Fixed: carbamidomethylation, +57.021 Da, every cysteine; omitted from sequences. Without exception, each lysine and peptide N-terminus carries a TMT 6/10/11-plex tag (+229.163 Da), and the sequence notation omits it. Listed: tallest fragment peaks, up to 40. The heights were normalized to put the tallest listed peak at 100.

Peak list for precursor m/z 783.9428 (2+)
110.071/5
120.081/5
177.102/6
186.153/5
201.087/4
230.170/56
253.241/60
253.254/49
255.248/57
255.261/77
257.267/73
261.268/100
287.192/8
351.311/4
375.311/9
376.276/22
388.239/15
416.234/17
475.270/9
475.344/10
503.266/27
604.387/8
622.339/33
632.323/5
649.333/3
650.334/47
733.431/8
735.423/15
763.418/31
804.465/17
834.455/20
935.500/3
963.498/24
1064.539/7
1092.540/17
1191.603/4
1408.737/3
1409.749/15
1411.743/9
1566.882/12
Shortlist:
#1 GESFIAEEVK	near certain, 99%
PTMs: only the fixed ones
Chemical formula: C65[13C]8H117N13[15N]2O22
Mass error: +0.2 ppm
Cleavages seen: 9 of 9
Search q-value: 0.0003
Taxon: Mytilus galloprovincialis
Neutral mass: 1565.871 Da
Fragment assignments: 120.081 -> immonium F; 230.170 -> whole tag; 287.192 -> b1; 376.276 -> y1; 388.239 -> a2; 416.234 -> b2; 475.270 -> a3; 475.344 -> y2; 503.266 -> b3; 604.387 -> y3; 622.339 -> a4; 632.323 -> b4-H2O; 650.334 -> b4; 733.431 -> y4; 735.423 -> a5; 763.418 -> b5; 804.465 -> y5; 834.455 -> b6; 935.500 -> a7; 963.498 -> b7; 1064.539 -> a8; 1092.540 -> b8; 1191.603 -> b9; 1566.882 -> prec

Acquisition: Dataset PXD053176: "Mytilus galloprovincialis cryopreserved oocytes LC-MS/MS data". Species: Mytilus galloprovincialis. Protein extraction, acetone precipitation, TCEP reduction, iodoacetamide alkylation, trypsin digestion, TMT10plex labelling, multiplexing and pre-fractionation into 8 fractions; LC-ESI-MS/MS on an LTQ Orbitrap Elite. Conditions of this sample: material: oocytes; multiplexed conditions: seawater control, DMSO 1.5 M, ethylene glycol 1.5 M, each cryoprotectant with flash freezing or monitored slow freezing; fraction: 3. The peptides come from proteins digested with trypsin. The data come from LTQ Orbitrap Elite.